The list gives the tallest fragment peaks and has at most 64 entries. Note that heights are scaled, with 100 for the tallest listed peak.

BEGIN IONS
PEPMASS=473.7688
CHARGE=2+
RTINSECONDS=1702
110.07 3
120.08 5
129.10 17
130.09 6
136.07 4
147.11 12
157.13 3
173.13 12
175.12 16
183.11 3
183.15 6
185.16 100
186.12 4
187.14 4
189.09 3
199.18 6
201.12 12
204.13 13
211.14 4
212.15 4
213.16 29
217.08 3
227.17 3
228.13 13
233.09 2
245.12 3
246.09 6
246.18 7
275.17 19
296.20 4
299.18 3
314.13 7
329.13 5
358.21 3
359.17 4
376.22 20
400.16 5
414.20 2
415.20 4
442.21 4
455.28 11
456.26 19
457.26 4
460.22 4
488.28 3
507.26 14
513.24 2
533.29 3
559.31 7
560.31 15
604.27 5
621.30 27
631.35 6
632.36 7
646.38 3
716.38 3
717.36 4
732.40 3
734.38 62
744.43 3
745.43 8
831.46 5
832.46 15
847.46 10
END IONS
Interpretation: VILNMTAGK
Posterior probability: 99%
Mass error: -9.2 ppm
Bonds covered: 8 of 8
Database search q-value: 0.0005
Precursor neutral mass: 945.523 Da
Order not fixed by the main ion series: none
Fragment annotation: 147.11: y(1) | 204.13: y(2) | 275.17: y(3) | 376.22: y(4) | 507.26: y(5) | 621.30: y(6) | 734.38: y(7) | 847.46: y(8) | 213.16: b(2) | 129.10: y(1)-H2O | 130.09: y(1)-NH3 | 186.12: y(2)-H2O | 358.21: y(4)-H2O | 604.27: y(6)-NH3 | 716.38: y(7)-H2O | 717.36: y(7)-NH3 | 185.16: a(2) | 199.18: int IL-CO | 227.17: int IL | 228.13: int LN | 233.09: int MT | 246.09: int NM | 460.22: int LNMT

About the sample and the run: Proteolysis: trypsin. How were the spectra acquired? On Orbitrap Exploris 480, using HCD.